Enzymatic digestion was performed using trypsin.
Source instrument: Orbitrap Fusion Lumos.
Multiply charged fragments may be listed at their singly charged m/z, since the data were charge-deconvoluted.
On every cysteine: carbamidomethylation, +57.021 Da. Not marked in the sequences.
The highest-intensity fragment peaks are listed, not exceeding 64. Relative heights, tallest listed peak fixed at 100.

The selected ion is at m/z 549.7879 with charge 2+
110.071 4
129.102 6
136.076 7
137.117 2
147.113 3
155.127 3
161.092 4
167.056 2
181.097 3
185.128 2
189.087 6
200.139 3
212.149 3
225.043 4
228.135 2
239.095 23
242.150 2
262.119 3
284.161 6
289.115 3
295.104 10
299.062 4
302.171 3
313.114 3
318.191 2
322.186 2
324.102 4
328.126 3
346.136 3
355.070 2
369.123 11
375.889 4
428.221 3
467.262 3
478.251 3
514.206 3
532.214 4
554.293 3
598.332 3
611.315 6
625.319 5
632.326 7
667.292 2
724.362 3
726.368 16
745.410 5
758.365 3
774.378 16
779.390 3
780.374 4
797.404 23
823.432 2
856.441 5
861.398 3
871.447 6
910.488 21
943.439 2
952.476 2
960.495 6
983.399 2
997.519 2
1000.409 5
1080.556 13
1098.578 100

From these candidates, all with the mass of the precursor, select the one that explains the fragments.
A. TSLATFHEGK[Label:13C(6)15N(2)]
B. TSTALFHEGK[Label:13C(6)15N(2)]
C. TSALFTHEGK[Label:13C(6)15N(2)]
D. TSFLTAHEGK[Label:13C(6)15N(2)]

The answer is A, TSLATFHEGK[Label:13C(6)15N(2)]. The b and y ion matches total 10 for A, 7 for B, 7 for C and 6 for D.

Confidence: almost certain
Fragment assignments: {"H immonium": 110.071, "y1-H2O": 137.117, "y1": 155.127, "a2": 161.092, "b2": 189.087, "y2": 212.149, "b3-H2O": 284.161, "b3": 302.171, "y4": 478.251, "y5": 625.319, "y6": 726.368, "y7-H2O": 779.390, "y7-NH3": 780.374, "y7": 797.404, "y8": 910.488, "y9": 997.519}